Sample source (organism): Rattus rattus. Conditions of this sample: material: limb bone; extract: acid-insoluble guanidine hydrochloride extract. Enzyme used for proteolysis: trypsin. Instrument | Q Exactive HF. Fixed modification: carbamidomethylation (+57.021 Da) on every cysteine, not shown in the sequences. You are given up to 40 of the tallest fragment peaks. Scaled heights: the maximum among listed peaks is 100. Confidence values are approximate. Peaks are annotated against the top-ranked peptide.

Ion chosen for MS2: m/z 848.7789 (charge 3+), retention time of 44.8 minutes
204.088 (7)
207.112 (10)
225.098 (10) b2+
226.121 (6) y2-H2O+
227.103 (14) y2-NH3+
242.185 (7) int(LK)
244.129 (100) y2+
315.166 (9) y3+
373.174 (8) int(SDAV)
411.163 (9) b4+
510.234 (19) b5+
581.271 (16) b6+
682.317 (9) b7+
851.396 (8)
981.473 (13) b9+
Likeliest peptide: HSDAVATWLKPDPSQKQNLLAPQ
Confidence: very likely
Formula: C113H178N32O35
Calculated mass: 2543.3132 Da
Precursor mass error: +0.6 ppm
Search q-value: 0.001
Residues the ladder does not order: H1-S2, D3-A4, W8-L9, K10-L20, P22-Q23